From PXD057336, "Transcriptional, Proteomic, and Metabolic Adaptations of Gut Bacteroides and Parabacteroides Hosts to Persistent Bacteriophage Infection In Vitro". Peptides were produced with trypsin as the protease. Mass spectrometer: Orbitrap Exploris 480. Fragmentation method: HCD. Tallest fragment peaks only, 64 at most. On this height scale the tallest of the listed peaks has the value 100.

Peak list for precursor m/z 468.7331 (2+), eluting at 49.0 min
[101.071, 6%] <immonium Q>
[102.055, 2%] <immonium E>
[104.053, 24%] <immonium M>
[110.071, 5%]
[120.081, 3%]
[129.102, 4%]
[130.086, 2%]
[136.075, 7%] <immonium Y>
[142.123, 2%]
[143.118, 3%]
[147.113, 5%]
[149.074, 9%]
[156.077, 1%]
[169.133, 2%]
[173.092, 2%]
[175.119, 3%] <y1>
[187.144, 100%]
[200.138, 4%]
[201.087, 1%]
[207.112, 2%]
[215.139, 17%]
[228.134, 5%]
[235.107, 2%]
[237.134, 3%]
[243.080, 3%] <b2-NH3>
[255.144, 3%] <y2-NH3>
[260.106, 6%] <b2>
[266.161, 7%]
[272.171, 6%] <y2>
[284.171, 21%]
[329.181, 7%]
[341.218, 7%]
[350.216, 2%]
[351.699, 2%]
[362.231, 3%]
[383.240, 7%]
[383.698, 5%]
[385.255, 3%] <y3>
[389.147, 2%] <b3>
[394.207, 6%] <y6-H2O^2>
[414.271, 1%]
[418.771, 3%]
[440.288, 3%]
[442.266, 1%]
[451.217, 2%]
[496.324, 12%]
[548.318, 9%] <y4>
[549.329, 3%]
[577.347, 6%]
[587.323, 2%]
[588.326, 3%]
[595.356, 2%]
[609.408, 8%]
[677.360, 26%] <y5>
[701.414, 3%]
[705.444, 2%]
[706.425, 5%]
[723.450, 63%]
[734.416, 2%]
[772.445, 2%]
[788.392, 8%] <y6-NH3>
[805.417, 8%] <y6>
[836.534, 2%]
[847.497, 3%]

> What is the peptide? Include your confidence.
1. MQEYLPR, 99%
Likely also present: TINILVHK/2 at m/z 469.29, with 147.113 = y1 | 215.139 = b2 | 284.171 = y2 | 329.181 = b3 | 383.240 = y3 | 442.266 = b4 | 496.324 = y4 | 609.408 = y5 | 723.450 = y6 | 836.534 = y7